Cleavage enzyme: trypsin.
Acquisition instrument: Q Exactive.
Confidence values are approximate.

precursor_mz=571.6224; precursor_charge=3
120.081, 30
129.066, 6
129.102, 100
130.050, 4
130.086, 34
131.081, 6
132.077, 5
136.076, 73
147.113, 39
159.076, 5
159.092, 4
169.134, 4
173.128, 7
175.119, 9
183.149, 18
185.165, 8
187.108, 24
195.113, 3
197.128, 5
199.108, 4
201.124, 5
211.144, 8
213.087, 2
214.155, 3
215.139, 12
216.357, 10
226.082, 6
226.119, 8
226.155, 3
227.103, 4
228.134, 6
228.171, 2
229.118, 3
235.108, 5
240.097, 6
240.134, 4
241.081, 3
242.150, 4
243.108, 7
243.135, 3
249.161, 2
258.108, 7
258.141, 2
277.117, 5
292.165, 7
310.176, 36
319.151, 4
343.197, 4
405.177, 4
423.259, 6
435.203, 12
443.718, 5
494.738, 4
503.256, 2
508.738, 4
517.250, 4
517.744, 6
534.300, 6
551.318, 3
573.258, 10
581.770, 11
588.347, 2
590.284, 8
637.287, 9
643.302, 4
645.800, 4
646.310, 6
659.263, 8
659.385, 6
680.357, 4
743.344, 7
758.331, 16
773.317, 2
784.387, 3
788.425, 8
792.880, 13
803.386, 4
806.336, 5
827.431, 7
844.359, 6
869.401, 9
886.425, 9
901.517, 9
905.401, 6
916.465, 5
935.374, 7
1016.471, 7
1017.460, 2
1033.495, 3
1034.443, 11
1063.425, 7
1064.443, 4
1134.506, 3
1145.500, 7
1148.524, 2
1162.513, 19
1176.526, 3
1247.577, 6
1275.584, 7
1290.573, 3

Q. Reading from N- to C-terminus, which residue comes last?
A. Lysine, i.e. K.

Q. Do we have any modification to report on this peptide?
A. No reportable modification.

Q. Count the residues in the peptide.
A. 13 residues long.

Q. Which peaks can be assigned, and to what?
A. y1 at 147.113, y2 at 310.176, y3 at 423.259, y4 at 551.318, y5 at 680.357, y6 at 827.431, y11^2 at 743.344, y12^2 at 792.880, b2 at 228.171, b7 at 886.425, b7^2 at 443.718, b8 at 1033.495, b8^2 at 517.250, b9^2 at 581.770, b10^2 at 645.800, y1-18 at 129.102, y1-17 at 130.086, y2-18 at 292.165, b2-17 at 211.144, b7-17 at 869.401, b7-17^2 at 435.203, b8-17 at 1016.471, b8-17^2 at 508.738, b9-17 at 1145.500, b9-17^2 at 573.258, b10-17^2 at 637.287, int. VE-28 at 201.124, int. QL-28 at 214.155, int. VE at 229.118, int. EQ-18 at 240.097, int. QL at 242.150, int. EQ at 258.108, int. FE at 277.117, int. FEQ at 405.177, imm. F at 120.081, imm. Y at 136.076

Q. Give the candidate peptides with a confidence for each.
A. KVEREEDFEQLYK, probability 99%

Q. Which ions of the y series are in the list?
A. y1, y2, y3, y4, y5, y6, y11 and y12.